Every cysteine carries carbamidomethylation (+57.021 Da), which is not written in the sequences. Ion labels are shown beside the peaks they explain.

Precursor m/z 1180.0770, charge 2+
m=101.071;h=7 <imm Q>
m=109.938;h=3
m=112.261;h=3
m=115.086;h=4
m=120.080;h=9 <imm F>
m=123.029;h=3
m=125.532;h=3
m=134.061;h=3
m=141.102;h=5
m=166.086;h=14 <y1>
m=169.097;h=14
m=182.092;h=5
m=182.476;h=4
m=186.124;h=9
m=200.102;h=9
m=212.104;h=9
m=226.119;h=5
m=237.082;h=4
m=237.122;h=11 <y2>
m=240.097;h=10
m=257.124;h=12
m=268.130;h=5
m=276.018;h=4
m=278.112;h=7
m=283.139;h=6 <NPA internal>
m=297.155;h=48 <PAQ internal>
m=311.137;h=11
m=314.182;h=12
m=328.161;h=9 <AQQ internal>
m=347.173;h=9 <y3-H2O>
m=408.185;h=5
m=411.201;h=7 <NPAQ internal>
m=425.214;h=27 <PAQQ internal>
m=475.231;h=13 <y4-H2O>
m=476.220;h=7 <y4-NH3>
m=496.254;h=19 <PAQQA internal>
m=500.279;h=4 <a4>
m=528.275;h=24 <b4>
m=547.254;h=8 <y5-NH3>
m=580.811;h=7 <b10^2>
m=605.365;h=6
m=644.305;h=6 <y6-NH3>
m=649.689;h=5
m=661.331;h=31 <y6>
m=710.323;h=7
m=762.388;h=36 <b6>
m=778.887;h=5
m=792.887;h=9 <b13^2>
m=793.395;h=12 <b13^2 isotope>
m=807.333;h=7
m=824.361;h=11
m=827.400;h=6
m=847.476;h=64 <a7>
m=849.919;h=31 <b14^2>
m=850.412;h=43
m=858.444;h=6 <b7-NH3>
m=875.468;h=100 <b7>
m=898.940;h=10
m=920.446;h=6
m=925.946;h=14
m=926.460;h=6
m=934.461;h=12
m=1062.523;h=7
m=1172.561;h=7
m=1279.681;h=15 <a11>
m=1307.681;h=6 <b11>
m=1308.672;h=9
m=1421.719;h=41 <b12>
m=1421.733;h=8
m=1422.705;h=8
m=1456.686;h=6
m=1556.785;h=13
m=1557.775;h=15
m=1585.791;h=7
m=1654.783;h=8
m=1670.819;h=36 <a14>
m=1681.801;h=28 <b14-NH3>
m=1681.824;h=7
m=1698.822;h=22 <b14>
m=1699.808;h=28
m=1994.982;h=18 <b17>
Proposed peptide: LEERPHLPSTFNYNPAQQAF (confidence 0.99)
PTMs: none; Chemical formula: C107H155N29O32; Monoisotopic mass: 2358.1393 Da; Error: +0.1 ppm; Intensity explained: 63%; Bonds covered: 11 of 19

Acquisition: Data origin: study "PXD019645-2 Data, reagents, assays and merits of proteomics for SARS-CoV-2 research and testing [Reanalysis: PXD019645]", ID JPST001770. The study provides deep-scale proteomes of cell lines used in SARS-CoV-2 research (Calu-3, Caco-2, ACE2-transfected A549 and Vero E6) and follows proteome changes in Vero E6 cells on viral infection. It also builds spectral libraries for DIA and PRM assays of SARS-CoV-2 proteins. Protein digestion was performed with trypsin. Instrument = Orbitrap Fusion Lumos.